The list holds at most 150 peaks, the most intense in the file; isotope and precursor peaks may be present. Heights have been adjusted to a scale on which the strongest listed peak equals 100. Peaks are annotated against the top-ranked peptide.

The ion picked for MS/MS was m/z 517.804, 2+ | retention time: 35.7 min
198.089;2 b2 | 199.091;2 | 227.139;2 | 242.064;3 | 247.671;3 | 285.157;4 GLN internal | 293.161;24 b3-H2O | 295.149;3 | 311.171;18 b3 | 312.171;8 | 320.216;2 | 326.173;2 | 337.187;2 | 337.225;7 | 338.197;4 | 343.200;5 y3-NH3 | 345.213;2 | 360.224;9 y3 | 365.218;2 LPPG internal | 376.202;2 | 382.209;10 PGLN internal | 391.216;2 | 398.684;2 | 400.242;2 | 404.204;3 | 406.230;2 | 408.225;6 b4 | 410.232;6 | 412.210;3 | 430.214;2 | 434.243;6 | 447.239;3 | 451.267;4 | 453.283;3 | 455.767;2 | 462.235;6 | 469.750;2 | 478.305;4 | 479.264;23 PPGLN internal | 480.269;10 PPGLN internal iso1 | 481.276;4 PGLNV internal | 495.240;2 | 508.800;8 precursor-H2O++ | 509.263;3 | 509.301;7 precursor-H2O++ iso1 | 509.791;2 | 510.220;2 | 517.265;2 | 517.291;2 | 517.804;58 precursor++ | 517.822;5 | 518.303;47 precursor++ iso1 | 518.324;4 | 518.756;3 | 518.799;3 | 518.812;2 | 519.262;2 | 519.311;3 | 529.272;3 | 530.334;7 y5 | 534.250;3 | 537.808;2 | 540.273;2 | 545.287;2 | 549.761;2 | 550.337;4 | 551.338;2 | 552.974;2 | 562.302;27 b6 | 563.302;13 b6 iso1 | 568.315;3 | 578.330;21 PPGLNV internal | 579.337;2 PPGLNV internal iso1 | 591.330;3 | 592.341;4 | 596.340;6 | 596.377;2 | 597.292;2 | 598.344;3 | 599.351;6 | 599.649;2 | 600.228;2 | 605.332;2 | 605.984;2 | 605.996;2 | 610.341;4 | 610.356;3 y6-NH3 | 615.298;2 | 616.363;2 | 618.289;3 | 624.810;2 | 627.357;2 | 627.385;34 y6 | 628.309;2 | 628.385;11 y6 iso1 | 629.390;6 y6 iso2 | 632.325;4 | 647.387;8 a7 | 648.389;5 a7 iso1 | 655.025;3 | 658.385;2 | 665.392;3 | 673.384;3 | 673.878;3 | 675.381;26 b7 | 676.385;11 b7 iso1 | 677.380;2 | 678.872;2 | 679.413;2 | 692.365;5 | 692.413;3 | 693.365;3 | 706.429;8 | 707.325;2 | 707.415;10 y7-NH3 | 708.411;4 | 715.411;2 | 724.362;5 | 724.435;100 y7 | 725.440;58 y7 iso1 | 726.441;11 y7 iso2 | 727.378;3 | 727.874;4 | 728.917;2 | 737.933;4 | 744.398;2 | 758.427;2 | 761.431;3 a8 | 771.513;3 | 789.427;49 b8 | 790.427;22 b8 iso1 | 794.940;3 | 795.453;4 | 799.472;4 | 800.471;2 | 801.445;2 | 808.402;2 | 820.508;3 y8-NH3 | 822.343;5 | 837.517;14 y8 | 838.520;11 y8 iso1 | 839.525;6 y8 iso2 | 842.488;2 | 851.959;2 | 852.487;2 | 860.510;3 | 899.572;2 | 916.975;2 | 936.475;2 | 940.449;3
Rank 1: QS[Dehydrated]LPPGLNVK, probability 85%
PTMs: dehydration on S2
Chemical formula: C47H79N13O13
Cleavages seen: 7 of 9
Neutral mass: 1033.593 Da
Order taken from the database: Q1-S2, V9-K10

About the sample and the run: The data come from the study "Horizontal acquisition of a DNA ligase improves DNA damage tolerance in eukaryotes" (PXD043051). Taxon: Adineta vaga. Experimental condition: material: whole animal soluble protein extract. The protease here was trypsin. Spectra from timsTOF Pro.